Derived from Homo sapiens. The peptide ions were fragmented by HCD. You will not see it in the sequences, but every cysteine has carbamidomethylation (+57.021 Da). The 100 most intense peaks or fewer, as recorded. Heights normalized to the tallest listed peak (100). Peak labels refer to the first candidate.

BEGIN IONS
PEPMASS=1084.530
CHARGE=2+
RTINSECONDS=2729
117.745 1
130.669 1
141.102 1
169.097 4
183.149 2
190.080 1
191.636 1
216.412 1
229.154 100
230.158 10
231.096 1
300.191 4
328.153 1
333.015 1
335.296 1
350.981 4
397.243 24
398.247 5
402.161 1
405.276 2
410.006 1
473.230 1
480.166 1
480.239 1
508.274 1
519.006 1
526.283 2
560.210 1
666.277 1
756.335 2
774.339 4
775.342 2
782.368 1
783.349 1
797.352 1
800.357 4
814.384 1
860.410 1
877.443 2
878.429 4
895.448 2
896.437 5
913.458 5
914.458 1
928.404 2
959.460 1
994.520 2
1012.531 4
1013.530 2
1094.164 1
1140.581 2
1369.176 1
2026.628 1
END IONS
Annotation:
- 141.10: PA-CO internal
- 169.10: PA internal
- 229.15: y2
- 230.16: y2 isotope
- 231.10: TE internal
- 300.19: y3
- 397.24: y4
- 398.25: y4 isotope
- 402.16: TNGE internal
- 473.23: b5
- 508.27: y5-H2O
- 526.28: y5
- 782.37: b8-H2O
- 783.35: b8-NH3
- 895.45: b9-H2O
- 896.44: b9-NH3
- 913.46: b9
- 914.46: b9 isotope
- 994.52: b10-H2O
- 1012.53: b10
- 1013.53: b10 isotope
- 1140.58: b11
Ranking:
1. VTTNGPTEIVQTNGETEPAPL, 0.90
PTMs: none | Molecular formula: C92H150N24O36 | Calculated monoisotopic mass: 2167.0645 Da | Bonds covered: 8 of 20 | Source protein: AP-1 complex subunit gamma-1 (AP1G1, O43747) | Location: 590-610 | Taxon: Homo sapiens | Neutral mass: 2167.045 Da | Residues the ladder does not order: V1-G5, P6-I9, T12-T16, P20-L21